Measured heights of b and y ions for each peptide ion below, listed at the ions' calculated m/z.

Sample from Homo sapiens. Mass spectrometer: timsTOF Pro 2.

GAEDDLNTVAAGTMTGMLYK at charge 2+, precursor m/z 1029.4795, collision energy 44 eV
423.260|100 (y3),554.301|14 (y4),601.246|70 (b6),611.322|51 (y5),712.370|54 (y6),
715.289|73 (b7),816.337|37 (b8),843.410|59 (y7),915.405|52 (b9),986.443|66 (b10),
1057.480|47 (b11),1072.517|30 (y10),1143.554|43 (y11),1242.622|63 (y12),1343.670|41 (y13)

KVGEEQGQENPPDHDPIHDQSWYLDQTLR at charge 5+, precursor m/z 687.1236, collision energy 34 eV
389.251|51 (y3),517.309|100 (y4),543.277|59 (b5),547.785|47 (y8^2),632.336|61 (y5),
671.336|38 (b6),728.357|52 (b7),745.420|55 (y6),856.416|43 (b8),908.484|74 (y7),
985.458|18 (b9),1004.461|35 (b18^2),1099.501|24 (b10),1126.004|55 (b20^2),1408.634|41 (b13)

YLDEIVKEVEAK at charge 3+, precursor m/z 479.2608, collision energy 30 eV
277.155|43 (b2),347.193|69 (y3),392.182|40 (b3),446.261|71 (y4),458.279|100 (y8^2),
575.304|69 (y5),580.314|80 (y10^2),636.856|88 (y11^2),645.335|37 (b11^2),703.398|80 (y6),
802.467|48 (y7),915.551|28 (y8)

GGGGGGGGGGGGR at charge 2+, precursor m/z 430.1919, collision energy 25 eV
343.136|52 (b6),403.205|65 (y5),457.179|41 (b8),460.226|46 (y6),517.248|78 (y7),
574.269|100 (y8),628.243|44 (b11),631.291|59 (y9),688.312|28 (y10),745.334|47 (y11)